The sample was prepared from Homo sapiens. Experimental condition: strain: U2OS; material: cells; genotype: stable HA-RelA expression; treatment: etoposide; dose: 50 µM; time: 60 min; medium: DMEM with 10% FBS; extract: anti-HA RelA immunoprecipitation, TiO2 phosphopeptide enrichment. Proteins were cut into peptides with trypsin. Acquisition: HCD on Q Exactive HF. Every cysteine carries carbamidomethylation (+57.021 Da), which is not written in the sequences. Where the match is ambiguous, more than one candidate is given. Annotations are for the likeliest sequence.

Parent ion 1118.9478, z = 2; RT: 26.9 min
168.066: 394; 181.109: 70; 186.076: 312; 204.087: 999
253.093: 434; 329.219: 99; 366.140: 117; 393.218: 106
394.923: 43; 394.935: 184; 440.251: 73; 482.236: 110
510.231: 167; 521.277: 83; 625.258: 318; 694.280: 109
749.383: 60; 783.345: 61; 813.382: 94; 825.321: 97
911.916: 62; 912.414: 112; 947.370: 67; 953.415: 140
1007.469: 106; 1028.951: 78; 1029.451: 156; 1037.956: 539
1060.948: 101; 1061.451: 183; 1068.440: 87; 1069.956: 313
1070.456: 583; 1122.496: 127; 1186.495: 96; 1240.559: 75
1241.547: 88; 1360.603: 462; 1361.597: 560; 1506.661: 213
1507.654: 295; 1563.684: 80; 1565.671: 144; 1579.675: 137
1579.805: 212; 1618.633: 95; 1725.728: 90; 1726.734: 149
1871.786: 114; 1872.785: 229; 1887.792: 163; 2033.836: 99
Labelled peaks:
- 393.218: y3 +M(ox)VK
- 521.277: y4 +Q
- 813.382: y6 +YE
- 1186.495: y9 +DEE
- 253.093: b2 +HD
- 510.231: b5 +SGL
- 625.258: b6 +D
- 329.219: y3-CH4SO
- 749.383: y6-CH4SO
- 1007.469: y8-CH4SO
- 1122.496: y9-CH4SO
- 694.280: b7-H3PO4
- 825.321: b8-H3PO4
- 953.415: b9-H3PO4
- 1068.440: b10-H3PO4
- 1618.633: b14-H3PO4
- 947.370: b16-H3PO4^2
- 482.236: a5
- 1069.956: precursor-H3PO4^2
- 1070.456: precursor-H3PO4^2 M+1
Putative peptide: HDSGLDS(ph)MKDEEYEQM(ox)VK
Probability correct: 99%
Mods: phosphorylation on S7 and oxidation on M16; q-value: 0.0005; Taxon: Homo sapiens; Neutral mass: 2235.881 Da; Stretches of unproven order: H1-D2, S3-L5, S7-K9, D10-E12, Y13-E14, M16-K18